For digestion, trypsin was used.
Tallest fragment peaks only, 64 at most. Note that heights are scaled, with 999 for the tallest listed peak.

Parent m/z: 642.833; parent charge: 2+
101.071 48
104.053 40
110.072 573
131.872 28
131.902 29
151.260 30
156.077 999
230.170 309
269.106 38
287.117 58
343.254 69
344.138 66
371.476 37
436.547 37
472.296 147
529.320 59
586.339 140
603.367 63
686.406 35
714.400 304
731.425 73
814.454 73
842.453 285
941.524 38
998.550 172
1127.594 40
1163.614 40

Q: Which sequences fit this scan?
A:
1. [+229.1629]-LEGGQQVGMH (prob. 99%)

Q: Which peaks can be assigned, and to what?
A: 101.07 is imm(Q); 104.05 is imm(M); 110.07 is imm(H); 156.08 is y(1); 230.17 is tag ion; 269.11 is y(2)-H2O; 287.12 is y(2); 343.25 is b(1); 344.14 is y(3); 472.30 is b(2); 529.32 is b(3); 586.34 is b(4); 686.41 is a(5); 714.40 is b(5); 842.45 is b(6); 941.52 is b(7); 998.55 is b(8)